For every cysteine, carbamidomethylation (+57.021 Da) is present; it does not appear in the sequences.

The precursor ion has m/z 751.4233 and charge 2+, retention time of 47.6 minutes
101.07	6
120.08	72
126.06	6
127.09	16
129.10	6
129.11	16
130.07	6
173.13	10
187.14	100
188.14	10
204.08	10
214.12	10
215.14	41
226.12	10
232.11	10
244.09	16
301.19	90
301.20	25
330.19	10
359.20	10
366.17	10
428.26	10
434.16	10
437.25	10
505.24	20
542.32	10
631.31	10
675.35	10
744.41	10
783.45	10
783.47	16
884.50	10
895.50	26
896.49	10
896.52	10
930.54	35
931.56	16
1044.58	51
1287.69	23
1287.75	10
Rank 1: TISGVNFGLAAGLPGK
Assignment confidence: very likely, 90%
Next best: none found
Mods: none; Monoisotopic mass: 1500.8300 Da; Share of listed intensity explained: 60%; Backbone bonds with an ion: 7 of 15; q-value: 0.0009; Source protein: Non-specific lipid-transfer protein (NLTP3, A0A438DZR4); Residues: 105-120; Order not shown by the fragments: T1-I2, S3-G4, G8-A10, A11-L13, P14-K16
Peak labels: 120.08 is immonium F | 129.10 is y1-H2O | 187.14 is a2 | 214.12 is internal-VN | 215.14 is b2 | 301.19 is y3 | 359.20 is b4 | 542.32 is y6 | 783.47 is y9 | 930.54 is y10 | 931.56 is y10 M+1 | 1044.58 is y11 | 1287.69 is y14

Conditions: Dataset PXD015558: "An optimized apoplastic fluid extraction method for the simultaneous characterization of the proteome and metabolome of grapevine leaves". The material is from Vitis vinifera. Experimental condition: material: leaf apoplastic fluid; extract: apoplastic proteins, methanol/ammonium acetate precipitated, in-gel trypsin digest. Digestion protease: trypsin. The peptides were measured on TripleTOF 6600.